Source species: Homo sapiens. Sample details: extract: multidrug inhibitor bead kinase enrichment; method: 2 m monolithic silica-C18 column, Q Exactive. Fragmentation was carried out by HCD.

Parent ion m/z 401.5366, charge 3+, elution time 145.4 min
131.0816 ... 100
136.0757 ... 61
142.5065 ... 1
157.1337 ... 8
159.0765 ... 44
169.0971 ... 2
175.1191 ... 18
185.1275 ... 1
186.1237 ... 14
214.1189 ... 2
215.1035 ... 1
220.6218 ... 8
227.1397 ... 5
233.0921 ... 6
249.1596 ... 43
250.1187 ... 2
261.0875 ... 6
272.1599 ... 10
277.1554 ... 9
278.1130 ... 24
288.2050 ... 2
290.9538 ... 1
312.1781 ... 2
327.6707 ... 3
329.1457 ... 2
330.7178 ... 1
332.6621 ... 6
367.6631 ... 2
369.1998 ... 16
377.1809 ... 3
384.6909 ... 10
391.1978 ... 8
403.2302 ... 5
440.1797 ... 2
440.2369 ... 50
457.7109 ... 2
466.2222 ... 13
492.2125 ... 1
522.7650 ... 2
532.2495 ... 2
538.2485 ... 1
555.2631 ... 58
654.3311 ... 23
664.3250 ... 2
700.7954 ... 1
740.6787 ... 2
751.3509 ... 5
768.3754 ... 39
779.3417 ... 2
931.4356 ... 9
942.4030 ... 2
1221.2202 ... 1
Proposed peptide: SALYNVDAGHR (99%)
Modified residues: none | Formula: C51H79N17O17 | Bond coverage: 9 of 10 | From protein: Prohibitin 1 (PHB1, P35232) | Protein positions: 25-35 | Protein's organism: Homo sapiens | Neutral mass: 1201.588 Da | Order not fixed by the main ion series: S1-A2
Ions assigned: 131.08 a2; 136.08 immonium Y; 157.13 int. AL-CO; 159.08 b2; 175.12 y1; 185.13 int. AL; 186.12 int. NV-CO; 214.12 int. NV; 215.10 int. VD; 220.62 y4^2; 249.16 int. LY-CO; 250.12 int. YN-CO; 272.16 b3; 277.16 int. LY; 278.11 int. YN; 312.18 y2; 327.67 y6^2; 329.15 int. NVD; 369.20 y3; 377.18 int. YNV; 384.69 y7^2; 391.20 int. LYN; 440.24 y4; 457.71 y8-NH3^2; 466.22 y8^2; 492.21 int. YNVD; 522.77 y9^2; 555.26 y5; 654.33 y6; 751.35 y7-NH3; 768.38 y7; 931.44 y8